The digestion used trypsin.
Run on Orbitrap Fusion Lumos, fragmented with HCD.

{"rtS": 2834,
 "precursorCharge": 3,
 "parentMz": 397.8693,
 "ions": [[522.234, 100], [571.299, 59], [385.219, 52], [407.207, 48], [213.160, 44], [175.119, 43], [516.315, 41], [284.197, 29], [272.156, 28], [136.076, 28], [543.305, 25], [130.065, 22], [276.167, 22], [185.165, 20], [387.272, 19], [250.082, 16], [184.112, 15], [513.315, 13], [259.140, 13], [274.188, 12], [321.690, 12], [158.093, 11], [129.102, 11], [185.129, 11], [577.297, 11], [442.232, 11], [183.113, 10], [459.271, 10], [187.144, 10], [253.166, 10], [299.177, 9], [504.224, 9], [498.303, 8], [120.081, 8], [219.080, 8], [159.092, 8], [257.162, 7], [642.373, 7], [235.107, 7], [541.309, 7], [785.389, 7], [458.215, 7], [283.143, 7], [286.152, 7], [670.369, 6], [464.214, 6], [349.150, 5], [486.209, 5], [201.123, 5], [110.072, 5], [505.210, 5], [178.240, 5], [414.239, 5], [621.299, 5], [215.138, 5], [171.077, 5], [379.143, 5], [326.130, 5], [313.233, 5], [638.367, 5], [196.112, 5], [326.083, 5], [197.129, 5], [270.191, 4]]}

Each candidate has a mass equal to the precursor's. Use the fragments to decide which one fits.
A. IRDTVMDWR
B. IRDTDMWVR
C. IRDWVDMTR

Candidate C. Tally of matched b and y ions: 3 for A, 4 for B and 11 for C.

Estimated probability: 99%
Fragment ions:
158.093,y1-NH3
159.092,immonium W
175.119,y1
253.166,b2-NH3
259.140,y2-NH3
270.191,b2
276.167,y2
286.152,b4²⁺
385.219,b3
407.207,y3
458.215,internal RDW
504.224,y4-H2O
505.210,y4-NH3
522.234,y4
543.305,a4
571.299,b4
621.299,y5
642.373,a5
670.369,b5
785.389,b6